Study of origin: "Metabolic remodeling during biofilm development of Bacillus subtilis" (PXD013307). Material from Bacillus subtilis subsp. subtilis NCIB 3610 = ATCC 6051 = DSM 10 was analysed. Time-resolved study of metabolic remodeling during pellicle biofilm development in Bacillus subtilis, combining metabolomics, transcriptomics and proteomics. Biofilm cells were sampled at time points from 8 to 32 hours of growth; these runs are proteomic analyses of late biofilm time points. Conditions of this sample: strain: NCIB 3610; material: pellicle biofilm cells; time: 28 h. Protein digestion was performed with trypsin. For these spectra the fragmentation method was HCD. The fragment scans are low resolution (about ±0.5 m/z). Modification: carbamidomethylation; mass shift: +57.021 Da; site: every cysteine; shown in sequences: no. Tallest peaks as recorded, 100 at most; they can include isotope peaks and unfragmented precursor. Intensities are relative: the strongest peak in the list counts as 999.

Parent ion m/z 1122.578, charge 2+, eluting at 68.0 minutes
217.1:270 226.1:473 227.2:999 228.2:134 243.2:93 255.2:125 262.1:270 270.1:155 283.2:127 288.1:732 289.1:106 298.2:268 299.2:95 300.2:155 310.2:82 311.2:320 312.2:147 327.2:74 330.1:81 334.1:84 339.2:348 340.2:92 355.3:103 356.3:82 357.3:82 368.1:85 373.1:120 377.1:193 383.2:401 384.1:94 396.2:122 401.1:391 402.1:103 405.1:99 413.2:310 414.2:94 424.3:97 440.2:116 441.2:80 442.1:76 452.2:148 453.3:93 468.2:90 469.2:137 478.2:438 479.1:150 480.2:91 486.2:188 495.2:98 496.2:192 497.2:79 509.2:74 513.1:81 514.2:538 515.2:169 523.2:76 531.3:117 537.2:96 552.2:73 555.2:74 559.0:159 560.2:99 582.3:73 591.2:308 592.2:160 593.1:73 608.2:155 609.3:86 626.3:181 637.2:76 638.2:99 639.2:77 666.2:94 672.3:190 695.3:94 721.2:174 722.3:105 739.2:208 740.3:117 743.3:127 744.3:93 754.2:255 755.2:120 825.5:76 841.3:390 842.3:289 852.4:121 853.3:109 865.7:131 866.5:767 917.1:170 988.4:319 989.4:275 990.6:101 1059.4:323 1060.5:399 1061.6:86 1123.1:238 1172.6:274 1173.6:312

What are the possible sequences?
- IIADTPGAIGYLAFSYLTDDK [firm, 99%]

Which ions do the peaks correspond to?
* 262.1 = y2 +DK
* 377.1 = y3 +D
* 478.2 = y4 +T
* 591.2 = y5 +L
* 754.2 = y6 +Y
* 841.3 = y7 +S
* 988.4 = y8 +F
* 1059.4 = y9 +A
* 1172.6 = y10 +L
* 227.2 = b2 +II
* 298.2 = b3 +A
* 413.2 = b4 +D
* 514.2 = b5 +T
* 739.2 = b8 +PGA
* 852.4 = b9 +I
* 496.2 = b5-H2O
* 270.1 = a3
* 414.2 = b4 iso1
* 479.1 = y4 iso1
* 515.2 = b5 iso1
* 592.2 = y5 iso1
* 740.3 = b8 iso1
* 755.2 = y6 iso1

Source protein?
Phosphate-binding protein PstS (pstS, P46338), residues 202 to 222.